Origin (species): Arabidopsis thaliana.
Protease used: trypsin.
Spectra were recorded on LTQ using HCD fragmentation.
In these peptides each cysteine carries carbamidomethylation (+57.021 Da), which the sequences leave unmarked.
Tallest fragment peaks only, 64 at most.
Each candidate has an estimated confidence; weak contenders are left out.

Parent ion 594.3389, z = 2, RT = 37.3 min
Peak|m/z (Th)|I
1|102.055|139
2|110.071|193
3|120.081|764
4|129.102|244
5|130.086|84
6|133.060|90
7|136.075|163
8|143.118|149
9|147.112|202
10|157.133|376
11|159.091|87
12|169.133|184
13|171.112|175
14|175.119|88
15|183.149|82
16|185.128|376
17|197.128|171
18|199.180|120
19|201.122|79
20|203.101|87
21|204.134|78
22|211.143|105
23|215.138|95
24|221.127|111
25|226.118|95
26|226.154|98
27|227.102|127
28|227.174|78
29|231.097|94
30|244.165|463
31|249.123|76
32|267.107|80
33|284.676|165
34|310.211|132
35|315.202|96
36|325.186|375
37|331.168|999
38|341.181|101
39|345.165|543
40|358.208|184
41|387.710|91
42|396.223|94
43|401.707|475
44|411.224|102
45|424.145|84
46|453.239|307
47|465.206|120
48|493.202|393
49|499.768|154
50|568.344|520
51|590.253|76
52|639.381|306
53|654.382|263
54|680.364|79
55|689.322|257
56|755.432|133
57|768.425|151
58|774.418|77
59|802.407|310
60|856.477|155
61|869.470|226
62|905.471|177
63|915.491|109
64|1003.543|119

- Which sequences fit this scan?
  LAFTTPELAPK (secure, 99%)

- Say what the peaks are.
  y1 at 147.112, y2 at 244.165, y3 at 315.202, y6 at 654.382, y7 at 755.432, y8 at 856.477, y9 at 1003.543, b2 at 185.128, y1-H2O at 129.102, y1-NH3 at 130.086, y2-H2O at 226.154, a2 at 157.133, PELA internal at 411.224, imm. E at 102.055, imm. F at 120.081